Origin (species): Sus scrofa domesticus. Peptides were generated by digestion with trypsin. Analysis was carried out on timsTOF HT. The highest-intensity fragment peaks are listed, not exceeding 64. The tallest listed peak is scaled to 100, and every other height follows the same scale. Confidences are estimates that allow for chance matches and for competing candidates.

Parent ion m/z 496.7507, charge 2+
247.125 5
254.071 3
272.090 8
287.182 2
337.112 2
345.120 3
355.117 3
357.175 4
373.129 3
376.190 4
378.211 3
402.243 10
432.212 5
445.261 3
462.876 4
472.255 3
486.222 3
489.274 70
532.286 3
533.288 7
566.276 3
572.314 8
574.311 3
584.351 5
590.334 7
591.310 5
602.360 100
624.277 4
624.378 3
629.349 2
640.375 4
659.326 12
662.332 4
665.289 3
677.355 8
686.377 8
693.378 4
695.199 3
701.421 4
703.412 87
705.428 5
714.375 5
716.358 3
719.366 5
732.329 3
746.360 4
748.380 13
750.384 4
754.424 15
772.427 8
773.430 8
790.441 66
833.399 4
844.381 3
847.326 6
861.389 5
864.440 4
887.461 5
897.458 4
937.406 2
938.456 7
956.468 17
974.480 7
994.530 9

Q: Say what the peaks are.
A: 402.243: y3; 489.274: y4; 602.360: y5; 703.412: y6; 790.441: y7; 861.389: b8; 472.255: y4-NH3; 584.351: y5-H2O; 686.377: y6-NH3; 772.427: y7-H2O; 272.090: b3-H2O; 373.129: b4-H2O; 486.222: b5-H2O; 844.381: b8-NH3

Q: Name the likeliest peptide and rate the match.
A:
* DSSTLSRNI: 99%

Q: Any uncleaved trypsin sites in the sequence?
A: 1 missed, following R7.

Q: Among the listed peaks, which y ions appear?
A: y3, y4, y5, y6 and y7.

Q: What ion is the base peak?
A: At m/z 602.360: y5, corresponding to the last 5 residues (LSRNI), charge 1+.